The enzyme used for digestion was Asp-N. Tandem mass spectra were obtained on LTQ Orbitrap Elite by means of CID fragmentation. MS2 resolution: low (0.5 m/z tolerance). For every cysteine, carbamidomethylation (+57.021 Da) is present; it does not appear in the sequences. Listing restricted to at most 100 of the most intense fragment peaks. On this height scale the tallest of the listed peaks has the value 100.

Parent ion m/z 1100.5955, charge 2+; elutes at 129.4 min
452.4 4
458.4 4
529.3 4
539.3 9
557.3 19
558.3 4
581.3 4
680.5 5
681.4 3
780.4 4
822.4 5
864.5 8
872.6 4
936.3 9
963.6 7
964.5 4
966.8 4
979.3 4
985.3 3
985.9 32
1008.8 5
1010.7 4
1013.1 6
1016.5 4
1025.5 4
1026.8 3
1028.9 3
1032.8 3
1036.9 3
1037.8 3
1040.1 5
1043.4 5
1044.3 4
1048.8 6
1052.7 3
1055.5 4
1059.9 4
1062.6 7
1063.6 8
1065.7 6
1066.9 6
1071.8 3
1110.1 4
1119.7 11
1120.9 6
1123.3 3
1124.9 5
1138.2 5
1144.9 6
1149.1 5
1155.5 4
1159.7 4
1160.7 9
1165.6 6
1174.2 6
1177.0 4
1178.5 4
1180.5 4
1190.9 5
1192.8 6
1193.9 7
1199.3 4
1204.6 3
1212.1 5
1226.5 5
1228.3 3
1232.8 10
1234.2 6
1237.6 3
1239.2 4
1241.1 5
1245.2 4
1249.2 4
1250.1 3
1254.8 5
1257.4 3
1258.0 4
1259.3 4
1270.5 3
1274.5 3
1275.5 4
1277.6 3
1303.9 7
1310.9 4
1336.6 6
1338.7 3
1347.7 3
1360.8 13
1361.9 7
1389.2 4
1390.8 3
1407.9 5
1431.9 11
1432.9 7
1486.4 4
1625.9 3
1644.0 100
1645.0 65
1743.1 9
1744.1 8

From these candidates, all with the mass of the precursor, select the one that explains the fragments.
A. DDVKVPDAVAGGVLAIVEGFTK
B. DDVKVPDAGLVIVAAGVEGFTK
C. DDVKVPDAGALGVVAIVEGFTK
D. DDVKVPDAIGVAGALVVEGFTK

(C)
A count of matched b and y ions gives 19 for A, 16 for B, 23 for C and 18 for D.

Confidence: 99%
Peak labels: y4 452.4, y5 581.3, y6 680.5, y8 864.5, y9 963.6, y10 1062.6, y11 1119.7, y12 1232.8, y13 1303.9, y14 1360.8, y15 1431.9, y17 1644.0, y18 1743.1, y19^2 936.3, y20^2 985.9, b5 557.3, b13 1237.6, b15 1407.9, y17-H2O 1625.9, b5-H2O 539.3, b8-H2O 822.4, b11-H2O 1063.6, b15-NH3 1390.8, a5 529.3, b5 iso1 558.3, y9 iso1 964.5, y11 iso1 1120.9, y14 iso1 1361.9, y15 iso1 1432.9, y17 iso1 1645.0, y18 iso1 1744.1